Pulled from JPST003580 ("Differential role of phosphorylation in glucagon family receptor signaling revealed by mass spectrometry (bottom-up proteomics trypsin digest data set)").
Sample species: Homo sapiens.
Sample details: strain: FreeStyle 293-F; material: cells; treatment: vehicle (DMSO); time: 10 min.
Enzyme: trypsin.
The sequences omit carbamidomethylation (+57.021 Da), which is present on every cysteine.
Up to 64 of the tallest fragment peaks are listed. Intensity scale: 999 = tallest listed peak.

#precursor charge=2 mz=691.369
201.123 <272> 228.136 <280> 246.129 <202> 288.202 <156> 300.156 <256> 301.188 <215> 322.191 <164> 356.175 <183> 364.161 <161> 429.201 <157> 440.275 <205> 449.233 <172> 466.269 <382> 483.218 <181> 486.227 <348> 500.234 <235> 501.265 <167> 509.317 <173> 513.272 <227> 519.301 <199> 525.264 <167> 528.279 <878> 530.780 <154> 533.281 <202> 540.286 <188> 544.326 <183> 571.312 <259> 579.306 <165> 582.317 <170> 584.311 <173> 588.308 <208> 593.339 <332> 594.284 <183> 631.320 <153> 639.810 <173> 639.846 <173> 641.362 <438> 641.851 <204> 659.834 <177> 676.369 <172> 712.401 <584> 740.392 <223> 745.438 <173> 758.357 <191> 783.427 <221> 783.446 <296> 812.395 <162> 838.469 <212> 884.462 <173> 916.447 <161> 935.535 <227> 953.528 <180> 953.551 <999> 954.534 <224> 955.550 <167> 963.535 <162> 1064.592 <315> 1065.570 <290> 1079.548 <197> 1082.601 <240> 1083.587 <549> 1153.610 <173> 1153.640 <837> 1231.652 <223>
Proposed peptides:
- VEAEGLAALHSLTA: near certain, 99%
Modifications: none | Intensity explained: 33% | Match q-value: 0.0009 | Taxon: Homo sapiens | Precursor neutral mass: 1380.723 Da | Termini: one end was not made by the enzyme | Order taken from the database: V1-E2, H10-A14
Peak annotations: a2+ 201.12; b3+ 300.16; internal ALH 322.19; b4+ 429.20; b5+ 486.23; y5+ 528.28; b11-H2O++ 530.78; y6+ 641.36; y7+ 712.40; y8+ 783.43; y10-H2O+ 935.54; y10+ 953.55; y11-H2O+ 1064.59; y11+ 1082.60; y12+ 1153.61